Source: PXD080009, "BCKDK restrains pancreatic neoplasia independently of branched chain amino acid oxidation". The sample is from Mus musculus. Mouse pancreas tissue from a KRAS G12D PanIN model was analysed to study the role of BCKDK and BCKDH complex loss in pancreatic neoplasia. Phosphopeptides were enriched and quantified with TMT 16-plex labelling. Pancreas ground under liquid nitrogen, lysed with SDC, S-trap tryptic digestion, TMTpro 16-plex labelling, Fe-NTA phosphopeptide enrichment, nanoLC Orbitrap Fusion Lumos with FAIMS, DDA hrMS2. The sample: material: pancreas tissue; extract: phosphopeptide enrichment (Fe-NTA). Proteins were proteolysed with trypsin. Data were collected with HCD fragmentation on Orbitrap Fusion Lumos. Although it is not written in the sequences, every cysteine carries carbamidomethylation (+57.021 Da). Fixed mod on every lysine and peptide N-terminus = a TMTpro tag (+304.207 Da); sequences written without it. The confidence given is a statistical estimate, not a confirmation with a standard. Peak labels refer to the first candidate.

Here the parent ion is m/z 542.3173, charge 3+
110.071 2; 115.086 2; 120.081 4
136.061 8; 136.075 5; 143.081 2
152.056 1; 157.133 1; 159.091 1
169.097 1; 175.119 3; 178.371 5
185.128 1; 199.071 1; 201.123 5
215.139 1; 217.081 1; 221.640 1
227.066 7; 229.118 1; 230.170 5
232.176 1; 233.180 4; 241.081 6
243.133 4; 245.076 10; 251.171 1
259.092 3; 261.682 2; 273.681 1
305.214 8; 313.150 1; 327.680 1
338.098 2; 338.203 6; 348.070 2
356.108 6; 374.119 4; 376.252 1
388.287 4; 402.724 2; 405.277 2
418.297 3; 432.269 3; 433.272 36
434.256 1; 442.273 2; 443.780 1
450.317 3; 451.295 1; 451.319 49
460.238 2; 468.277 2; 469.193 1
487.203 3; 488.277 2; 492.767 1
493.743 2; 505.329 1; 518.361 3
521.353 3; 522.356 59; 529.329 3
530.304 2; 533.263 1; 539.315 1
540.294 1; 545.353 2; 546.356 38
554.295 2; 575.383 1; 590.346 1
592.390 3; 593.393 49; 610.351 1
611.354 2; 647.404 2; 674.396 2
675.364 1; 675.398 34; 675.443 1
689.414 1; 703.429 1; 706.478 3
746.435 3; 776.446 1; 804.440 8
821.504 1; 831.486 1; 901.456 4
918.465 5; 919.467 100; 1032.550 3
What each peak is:
| m/z | ion |
|---|---|
| 115.086 | int. AA-CO |
| 143.081 | int. AA |
| 157.133 | int. IA-CO |
| 185.128 | int. IA |
| 201.123 | int. DI-CO |
| 215.139 | int. LE-CO |
| 217.081 | int. ED-CO |
| 227.066 | int. ED-H2O |
| 229.118 | int. DI |
| 241.081 | int. EE-H2O |
| 243.133 | int. LE |
| 245.076 | int. ED |
| 259.092 | int. EE |
| 261.682 | y_2(2+) |
| 305.214 | whole tag |
| 356.108 | int. EED-H2O |
| 374.119 | int. EED |
| 405.277 | a_1 |
| 433.272 | b_1 |
| 451.319 | y_1 |
| 487.203 | int. LEED |
| 505.329 | y_2-NH3 |
| 518.361 | a_2 |
| 522.356 | y_2 |
| 529.329 | b_2-NH3 |
| 540.294 | y_7(2+) |
| 546.356 | b_2 |
| 575.383 | y_3-H2O |
| 593.393 | y_3 |
| 647.404 | a_3 |
| 675.398 | b_3 |
| 706.478 | y_4 |
| 776.446 | a_4 |
| 804.440 | b_4 |
| 821.504 | y_5 |
| 901.456 | b_5-H2O |
| 919.467 | b_5 |
| 1032.550 | b_6 |
Proposed peptide: QLEEDIAAK
Est. probability: 0.99
PTMs: only the fixed ones
Elemental formula: C59[13C]14H123N13[15N]4O23
Theoretical neutral mass: 1623.9329 Da
Intensity explained: 79%
Backbone bonds with an ion: 8 of 8
Source protein: Tropomyosin 1, alpha (Tpm1, F8WID5)
Precursor neutral mass: 1623.930 Da
Stretches of unproven order: none